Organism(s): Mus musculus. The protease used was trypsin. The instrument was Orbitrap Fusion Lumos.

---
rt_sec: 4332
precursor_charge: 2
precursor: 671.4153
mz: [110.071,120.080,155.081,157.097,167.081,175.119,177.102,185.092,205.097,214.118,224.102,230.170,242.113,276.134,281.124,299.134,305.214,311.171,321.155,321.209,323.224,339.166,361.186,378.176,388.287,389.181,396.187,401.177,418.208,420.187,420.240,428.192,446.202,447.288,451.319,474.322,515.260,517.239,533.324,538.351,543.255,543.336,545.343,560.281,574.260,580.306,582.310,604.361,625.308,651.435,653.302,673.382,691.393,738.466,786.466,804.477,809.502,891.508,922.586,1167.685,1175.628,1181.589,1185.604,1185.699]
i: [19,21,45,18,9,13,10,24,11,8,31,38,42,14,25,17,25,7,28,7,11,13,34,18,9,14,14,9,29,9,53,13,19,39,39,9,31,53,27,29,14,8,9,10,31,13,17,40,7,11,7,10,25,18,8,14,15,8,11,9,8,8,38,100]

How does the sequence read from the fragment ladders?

Charge 2+ and m/z 671.4153 put the neutral mass of the precursor at 1340.816 Da.

y series, C-terminal residue first, counted from water plus a proton (19.018):
y1 451.319: +432.301 = K(+304.21)
y2 538.351: +87.032 = S
y3 651.435: +113.084 = L/I
y4 738.466: +87.031 = S
y5 809.502: +71.036 = A
y6 922.586: +113.084 = L/I
Gap between the last y ion and the whole peptide (MH+): 419.24 = D with the terminal +304.21

b series, N-terminal residue first, counted from a proton (1.007):
b1 420.240: +419.233 = D with the terminal +304.21
b2 533.324: +113.084 = L/I
b3 604.361: +71.037 = A
b4 691.393: +87.032 = S
b5 804.477: +113.084 = L/I
b6 891.508: +87.031 = S
Between the last b ion and the whole peptide (MH+ - H2O): 432.30 = K(+304.21)

Peptide match [TMTpro]-DLASLSK[TMTpro]; calc. mass 1340.816 Da. The mass differences alone cannot distinguish L from I.

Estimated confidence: 99%
Marked peaks:
305.214: cleaved tag
420.240: b1
451.319: y1
533.324: b2
538.351: y2
604.361: b3
651.435: y3
673.382: b4-18
691.393: b4
738.466: y4
786.466: b5-18
804.477: b5
809.502: y5
891.508: b6
922.586: y6